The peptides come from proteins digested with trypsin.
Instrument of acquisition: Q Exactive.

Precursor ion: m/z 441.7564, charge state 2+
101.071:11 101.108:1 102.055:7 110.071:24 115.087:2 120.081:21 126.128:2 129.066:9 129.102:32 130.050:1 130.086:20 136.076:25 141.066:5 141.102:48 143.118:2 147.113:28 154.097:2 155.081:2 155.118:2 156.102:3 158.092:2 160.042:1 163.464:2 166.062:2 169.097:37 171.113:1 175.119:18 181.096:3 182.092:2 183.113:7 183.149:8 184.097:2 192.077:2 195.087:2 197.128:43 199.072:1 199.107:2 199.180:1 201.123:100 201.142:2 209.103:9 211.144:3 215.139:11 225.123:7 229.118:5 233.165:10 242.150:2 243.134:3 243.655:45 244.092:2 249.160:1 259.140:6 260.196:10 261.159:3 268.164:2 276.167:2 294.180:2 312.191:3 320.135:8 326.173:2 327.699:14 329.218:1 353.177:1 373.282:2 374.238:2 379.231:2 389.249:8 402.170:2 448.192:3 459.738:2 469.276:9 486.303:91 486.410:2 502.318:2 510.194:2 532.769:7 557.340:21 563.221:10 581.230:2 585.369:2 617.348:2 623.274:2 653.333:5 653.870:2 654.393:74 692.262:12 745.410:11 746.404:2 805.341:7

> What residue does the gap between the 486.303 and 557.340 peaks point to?
Gap 71.037: alanine (A), residue mass 71.037.

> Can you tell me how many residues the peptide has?
Number of residues: 8.

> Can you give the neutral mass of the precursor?
Result 881.498 Da; calc: (m/z − 1.00728) × 2.

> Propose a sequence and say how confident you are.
{"DLPAPITR": 0.99}

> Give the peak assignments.
internal-PA-CO: 141.102
y1-NH3+: 158.092
internal-PA: 169.097
y1+: 175.119
internal-LP-CO: 183.149
internal-IT-H2O: 197.128
a2+: 201.123
internal-LP: 211.144
internal-IT: 215.139
b2+: 229.118
y4++: 243.655
y2-NH3+: 259.140
y2+: 276.167
internal-PIT-H2O: 294.180
internal-PIT: 312.191
b3+: 326.173
y6++: 327.699
internal-LPAP: 379.231
y3+: 389.249
y4-NH3+: 469.276
y4+: 486.303
y5+: 557.340
y6+: 654.393

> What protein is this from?
Ig-like domain-containing protein (A0A8D0N658), residues 499 to 506; the same sequence is also encoded elsewhere (other genes: 28).

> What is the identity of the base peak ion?
At m/z 201.123: a2+, corresponding to the first 2 residues (DL), charge 1+, minus CO.

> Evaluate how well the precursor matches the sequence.
Calc. m/z 441.7558, error +1.3 ppm.

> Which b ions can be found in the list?
b2 and b3.